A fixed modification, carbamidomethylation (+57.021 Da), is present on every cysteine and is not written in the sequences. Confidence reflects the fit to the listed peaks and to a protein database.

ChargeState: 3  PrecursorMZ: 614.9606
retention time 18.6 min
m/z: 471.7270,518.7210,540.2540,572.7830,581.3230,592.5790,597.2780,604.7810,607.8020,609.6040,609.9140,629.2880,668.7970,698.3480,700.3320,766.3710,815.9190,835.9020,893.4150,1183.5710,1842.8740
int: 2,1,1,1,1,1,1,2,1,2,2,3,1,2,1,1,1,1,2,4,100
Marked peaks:
893.4150	y8
607.8020	y11(2+) +AHL
629.2880	b5
700.3320	b6 +A
540.2540	b9(2+) +HLE
604.7810	b10(2+) +E
668.7970	b11(2+) +Q
1842.8740	p
Peptide call: DRQ[+0.9840]LDAHLEEQFGAGR, strong
Molecular formula: C77H119N25O28
Theoretical neutral mass: 1841.8656 Da
Precursor mass error: -3.1 ppm
Backbone bonds with an ion: 6 of 15
Observed mass: 1841.860 Da

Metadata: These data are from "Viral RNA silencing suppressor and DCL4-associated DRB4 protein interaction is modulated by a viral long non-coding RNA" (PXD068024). The biological source of the sample is Nicotiana benthamiana. Proteins were proteolysed with trypsin.